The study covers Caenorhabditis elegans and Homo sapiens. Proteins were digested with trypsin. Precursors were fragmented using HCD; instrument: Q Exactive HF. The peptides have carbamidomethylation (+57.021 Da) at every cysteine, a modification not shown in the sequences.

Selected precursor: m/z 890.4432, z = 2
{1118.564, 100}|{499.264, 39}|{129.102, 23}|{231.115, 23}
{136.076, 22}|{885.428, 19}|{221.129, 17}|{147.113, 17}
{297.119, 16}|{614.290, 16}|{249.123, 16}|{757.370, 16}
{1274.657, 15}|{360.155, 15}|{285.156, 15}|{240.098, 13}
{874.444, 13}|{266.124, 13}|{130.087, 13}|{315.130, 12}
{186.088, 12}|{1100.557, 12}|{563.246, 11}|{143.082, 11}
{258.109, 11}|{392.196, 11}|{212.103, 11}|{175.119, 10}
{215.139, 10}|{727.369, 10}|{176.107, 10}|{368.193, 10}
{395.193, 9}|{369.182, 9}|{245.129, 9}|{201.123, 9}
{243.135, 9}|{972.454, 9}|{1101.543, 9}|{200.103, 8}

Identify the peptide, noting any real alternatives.
FTEQGVPFFIDHQSK
Reliability: 0.99

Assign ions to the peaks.
y1 at 147.11; y4 at 499.26; y5 at 614.29; y6 at 727.37; y7 at 874.44; y9 at 1118.56; y11 at 1274.66; b2 at 249.12; b5 at 563.25; y1-H2O at 129.10; y1-NH3 at 130.09; y9-H2O at 1100.56; y9-NH3 at 1101.54; y13-H2O++ at 757.37; b2-H2O at 231.12; b3-H2O at 360.16; a2 at 221.13; internal QG at 186.09; internal EQ-H2O at 240.10; internal PF at 245.13; internal EQ at 258.11; internal HQ at 266.12; internal QGV at 285.16; internal EQG-H2O at 297.12; internal EQG at 315.13; internal PFF at 392.20

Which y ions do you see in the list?
y1, y4, y5, y6, y7, y9 and y11.

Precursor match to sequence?
Calculated m/z: 890.4387; error: +5.1 ppm.